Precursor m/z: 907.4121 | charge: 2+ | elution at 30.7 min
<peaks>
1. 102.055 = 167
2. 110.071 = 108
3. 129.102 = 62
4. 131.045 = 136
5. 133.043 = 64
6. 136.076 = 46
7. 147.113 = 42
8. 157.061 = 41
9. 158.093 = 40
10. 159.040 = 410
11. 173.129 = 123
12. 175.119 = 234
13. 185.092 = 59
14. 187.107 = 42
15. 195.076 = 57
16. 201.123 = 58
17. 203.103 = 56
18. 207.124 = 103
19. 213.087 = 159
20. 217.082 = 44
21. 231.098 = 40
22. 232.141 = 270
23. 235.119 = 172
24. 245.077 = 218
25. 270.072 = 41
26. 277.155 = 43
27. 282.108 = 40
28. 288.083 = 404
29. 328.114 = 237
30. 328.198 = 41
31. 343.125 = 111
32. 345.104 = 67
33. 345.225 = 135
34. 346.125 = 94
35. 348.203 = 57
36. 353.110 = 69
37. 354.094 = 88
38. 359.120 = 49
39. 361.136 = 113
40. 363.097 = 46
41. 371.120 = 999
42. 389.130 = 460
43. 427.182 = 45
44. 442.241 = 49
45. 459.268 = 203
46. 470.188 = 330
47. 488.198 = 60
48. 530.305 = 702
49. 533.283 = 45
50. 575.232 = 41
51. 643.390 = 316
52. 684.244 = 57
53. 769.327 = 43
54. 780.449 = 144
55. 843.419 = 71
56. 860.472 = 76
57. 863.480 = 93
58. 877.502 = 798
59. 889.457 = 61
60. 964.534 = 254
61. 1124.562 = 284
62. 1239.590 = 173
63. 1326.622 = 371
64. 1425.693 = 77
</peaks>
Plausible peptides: {"(+43.01)-DETVSDC(+57.02)SPHIANIGR": "near certain, 99%"}
Modifications: carbamylation on the N-terminus and carbamidomethylation on C7 | Formula: C72H116N24O29S | Mass error: +2.0 ppm | Matched intensity: 83% | From protein: F-actin-capping protein subunit beta (CAPZB, P47756) | Residues: 200-215 | Precursor neutral mass: 1812.810 Da
Fragment matches:
<peaks>
1. 102.055 = 167 [imm E]
2. 110.071 = 108 [imm H]
3. 129.102 = 62 [unknown]
4. 131.045 = 136 [a1]
5. 133.043 = 64 [imm C(cam)]
6. 136.076 = 46 [unknown]
7. 147.113 = 42 [unknown]
8. 157.061 = 41 [unknown]
9. 158.093 = 40 [y1-NH3]
10. 159.040 = 410 [b1]
11. 173.129 = 123 [internal TV-CO]
12. 175.119 = 234 [y1]
13. 185.092 = 59 [internal SP]
14. 187.107 = 42 [internal VS]
15. 195.076 = 57 [unknown]
16. 201.123 = 58 [internal TV]
17. 203.103 = 56 [internal ET-CO]
18. 207.124 = 103 [internal PH-CO]
19. 213.087 = 159 [internal ET-H2O]
20. 217.082 = 44 [unknown]
21. 231.098 = 40 [internal ET]
22. 232.141 = 270 [y2]
23. 235.119 = 172 [internal PH]
24. 245.077 = 218 [unknown]
25. 270.072 = 41 [b2-H2O]
26. 277.155 = 43 [unknown]
27. 282.108 = 40 [unknown]
28. 288.083 = 404 [b2]
29. 328.114 = 237 [unknown]
30. 328.198 = 41 [y3-NH3]
31. 343.125 = 111 [unknown]
32. 345.104 = 67 [unknown]
33. 345.225 = 135 [y3]
34. 346.125 = 94 [unknown]
35. 348.203 = 57 [internal PHI]
36. 353.110 = 69 [unknown]
37. 354.094 = 88 [unknown]
38. 359.120 = 49 [unknown]
39. 361.136 = 113 [a3]
40. 363.097 = 46 [internal SDC(+57.02)]
41. 371.120 = 999 [b3-H2O]
42. 389.130 = 460 [b3]
43. 427.182 = 45 [unknown]
44. 442.241 = 49 [y4-NH3]
45. 459.268 = 203 [y4]
46. 470.188 = 330 [b4-H2O]
47. 488.198 = 60 [b4]
48. 530.305 = 702 [y5]
49. 533.283 = 45 [internal PHIAN]
50. 575.232 = 41 [b5]
51. 643.390 = 316 [y6]
52. 684.244 = 57 [unknown]
53. 769.327 = 43 [unknown]
54. 780.449 = 144 [y7]
55. 843.419 = 71 [unknown]
56. 860.472 = 76 [y8-NH3]
57. 863.480 = 93 [unknown]
58. 877.502 = 798 [y8]
59. 889.457 = 61 [unknown]
60. 964.534 = 254 [y9]
61. 1124.562 = 284 [y10]
62. 1239.590 = 173 [y11]
63. 1326.622 = 371 [y12]
64. 1425.693 = 77 [y13]
</peaks>

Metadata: The sample material stems from Homo sapiens. Conditions of this sample: clinical group: histologically normal; time: adult; material: monocytes; extract: basic reversed-phase peptide fractionation; method: basic reversed-phase fractionation, LTQ Orbitrap Velos; fraction: 21. Protease: trypsin. Precursor fragmentation: HCD.